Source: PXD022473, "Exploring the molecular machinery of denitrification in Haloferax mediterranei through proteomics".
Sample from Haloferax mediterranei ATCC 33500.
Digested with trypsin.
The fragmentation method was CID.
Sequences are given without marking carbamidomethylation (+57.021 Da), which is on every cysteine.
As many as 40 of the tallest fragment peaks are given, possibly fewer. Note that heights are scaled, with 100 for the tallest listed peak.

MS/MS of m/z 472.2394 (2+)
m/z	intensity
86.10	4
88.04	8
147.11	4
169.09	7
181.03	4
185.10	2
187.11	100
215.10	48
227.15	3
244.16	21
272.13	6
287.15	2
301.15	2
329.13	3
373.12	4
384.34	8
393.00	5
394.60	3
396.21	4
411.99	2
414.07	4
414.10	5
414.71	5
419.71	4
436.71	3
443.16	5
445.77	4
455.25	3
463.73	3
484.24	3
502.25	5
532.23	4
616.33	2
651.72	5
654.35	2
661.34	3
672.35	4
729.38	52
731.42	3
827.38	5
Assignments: 244.16 is y(2); 502.25 is y(4); 672.35 is y(6); 729.38 is y(7); 215.10 is b(2); 272.13 is b(3); 484.24 is y(4)-H2O; 654.35 is y(6)-H2O; 88.04 is a(1); 187.11 is a(2); 463.73 is precursor-NH3²⁺; 86.10 is imm(L/I)
Interpretation: DVGGLEEPK - 95%
Elemental formula: C40H66N10O16
Calculated mass: 942.4658 Da
Measured neutral mass: 942.464 Da
Order not fixed by the main ion series: D1-V2, G4-L5, P8-K9